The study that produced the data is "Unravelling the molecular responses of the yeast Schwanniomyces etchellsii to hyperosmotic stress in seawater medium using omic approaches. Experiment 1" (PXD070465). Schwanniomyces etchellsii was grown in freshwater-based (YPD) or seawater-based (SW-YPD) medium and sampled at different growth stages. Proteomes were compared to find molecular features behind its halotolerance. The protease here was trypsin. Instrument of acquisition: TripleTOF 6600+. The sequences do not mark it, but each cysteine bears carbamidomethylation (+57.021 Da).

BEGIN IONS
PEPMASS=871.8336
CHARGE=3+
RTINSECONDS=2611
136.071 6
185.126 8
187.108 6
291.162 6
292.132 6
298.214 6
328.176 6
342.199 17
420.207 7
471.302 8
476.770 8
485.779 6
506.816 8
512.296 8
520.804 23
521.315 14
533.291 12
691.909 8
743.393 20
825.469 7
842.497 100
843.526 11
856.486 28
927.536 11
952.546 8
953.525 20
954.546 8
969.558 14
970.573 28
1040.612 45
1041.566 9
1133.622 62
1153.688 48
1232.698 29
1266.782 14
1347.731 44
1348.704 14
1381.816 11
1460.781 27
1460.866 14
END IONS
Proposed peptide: VSSKNNLILAILDVYQPVLLEGSK, probability 99%
PTMs: none | Molecular formula: C119H201N29O36 | Precursor error: +0.0 ppm | Cleavages seen: 14 of 23 | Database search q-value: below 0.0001 | Observed mass: 2612.479 Da
Labelled peaks: y8 at 842.50; y10 at 1133.62; b11 at 1153.69; b10 at 1040.61; y12 at 1347.73; y11 at 1232.70; b8 at 856.49; y9 at 970.57; y13 at 1460.78; b10^2 at 520.80; b7 at 743.39; y9-NH3 at 953.53; internal-ILD at 342.20; b12 at 1266.78; b9 at 969.56; y5 at 533.29; y17-NH3^2 at 927.54; b13 at 1381.82; b9-NH3^2 at 476.77; b10-NH3^2 at 512.30; b9-NH3 at 952.55; y4 at 420.21; y8-NH3 at 825.47; y9^2 at 485.78; b2 at 187.11; y3 at 291.16; internal-ILA at 298.21